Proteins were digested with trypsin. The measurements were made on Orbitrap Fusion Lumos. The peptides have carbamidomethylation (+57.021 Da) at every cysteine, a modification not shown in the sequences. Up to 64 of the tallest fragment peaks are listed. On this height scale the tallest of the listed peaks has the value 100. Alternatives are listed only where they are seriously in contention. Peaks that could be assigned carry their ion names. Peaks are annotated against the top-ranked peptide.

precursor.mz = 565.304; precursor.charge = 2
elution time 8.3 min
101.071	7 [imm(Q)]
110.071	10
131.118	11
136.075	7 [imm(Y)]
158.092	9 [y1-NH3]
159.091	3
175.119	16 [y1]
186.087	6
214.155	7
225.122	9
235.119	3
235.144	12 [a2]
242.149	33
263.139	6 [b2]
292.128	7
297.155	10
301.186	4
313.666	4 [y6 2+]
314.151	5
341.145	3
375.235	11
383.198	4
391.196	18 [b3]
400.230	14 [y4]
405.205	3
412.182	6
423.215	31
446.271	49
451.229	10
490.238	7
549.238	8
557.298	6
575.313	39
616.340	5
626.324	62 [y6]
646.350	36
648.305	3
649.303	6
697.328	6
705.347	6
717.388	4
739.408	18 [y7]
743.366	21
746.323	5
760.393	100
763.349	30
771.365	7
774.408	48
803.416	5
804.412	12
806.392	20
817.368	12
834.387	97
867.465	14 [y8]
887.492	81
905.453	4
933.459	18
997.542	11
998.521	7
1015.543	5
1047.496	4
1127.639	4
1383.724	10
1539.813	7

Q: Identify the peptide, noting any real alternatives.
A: VYQLPEPGAR
Confidence: 99%
Further peaks fit a co-eluting peptide: WVHPENAVNAEASLR [z=3] - y3 375.24, b3 423.22, y4 446.27, y5 575.31, y6 646.35, b5 649.30, y7 760.39, b6 763.35, b7 834.39, b8 933.46, b9 1047.50